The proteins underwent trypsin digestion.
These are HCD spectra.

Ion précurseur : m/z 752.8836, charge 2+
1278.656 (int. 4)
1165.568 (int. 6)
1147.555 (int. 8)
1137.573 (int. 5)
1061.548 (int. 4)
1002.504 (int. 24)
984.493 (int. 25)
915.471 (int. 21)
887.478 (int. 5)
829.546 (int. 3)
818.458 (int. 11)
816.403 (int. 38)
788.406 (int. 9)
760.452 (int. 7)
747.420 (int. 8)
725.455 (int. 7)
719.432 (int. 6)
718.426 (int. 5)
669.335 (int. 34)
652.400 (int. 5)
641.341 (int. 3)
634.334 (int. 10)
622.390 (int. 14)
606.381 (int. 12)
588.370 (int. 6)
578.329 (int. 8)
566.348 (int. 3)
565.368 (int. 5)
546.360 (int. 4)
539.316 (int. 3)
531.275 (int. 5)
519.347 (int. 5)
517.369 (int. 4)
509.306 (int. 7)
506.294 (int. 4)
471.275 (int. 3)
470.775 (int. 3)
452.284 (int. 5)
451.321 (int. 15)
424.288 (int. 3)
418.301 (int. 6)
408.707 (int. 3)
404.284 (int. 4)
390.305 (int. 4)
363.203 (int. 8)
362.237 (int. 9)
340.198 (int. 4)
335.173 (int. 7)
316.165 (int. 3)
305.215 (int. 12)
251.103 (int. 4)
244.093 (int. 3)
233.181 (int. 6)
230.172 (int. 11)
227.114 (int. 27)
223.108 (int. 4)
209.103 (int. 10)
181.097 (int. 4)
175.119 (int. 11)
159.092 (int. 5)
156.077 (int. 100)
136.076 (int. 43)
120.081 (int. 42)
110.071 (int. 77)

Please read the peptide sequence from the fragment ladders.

At charge 2+, a precursor m/z of 752.8836 gives a neutral mass of 1503.753 Da.

y ions read from the C-terminal end; the starting point is water plus a proton (19.018):
y1 156.077: +137.059 = H
y2 227.114: +71.037 = A
y3 340.198: +113.084 = L/I
Mass difference, last y ion to MH+: 1164.56 = an open gap

With a proton (1.007) as the starting point, the b ladder from the N-terminus reads:
b1 362.237: +361.230 = G with the terminal +304.21
b2 509.306: +147.069 = F
b3 669.335: +160.029 = C(+57.02)
b4 816.403: +147.068 = F
b5 915.471: +99.068 = V
b6 1002.504: +87.033 = S
b7 1165.568: +163.064 = Y
b8 1278.656: +113.088 = L/I
Final b -> MH+ less water: 208.09 = tentatively A + H, order unknown

Matched to (tmtpro)-GFC(cam)FVSYLAH, 1503.751 Da calc. Note that the steps do not separate L from I.

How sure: 99%
Assigned peaks:
- 110.07: imm H
- 120.08: imm F
- 136.08: imm Y
- 156.08: y1
- 209.10: y2-H2O
- 223.11: internal SY-CO
- 227.11: y2
- 251.10: internal SY
- 305.22: tag ion
- 340.20: y3
- 362.24: b1
- 509.31: b2
- 641.34: a3
- 669.34: b3
- 788.41: a4
- 816.40: b4
- 887.48: a5
- 915.47: b5
- 984.49: b6-H2O
- 1002.50: b6
- 1137.57: a7
- 1147.56: b7-H2O
- 1165.57: b7
- 1278.66: b8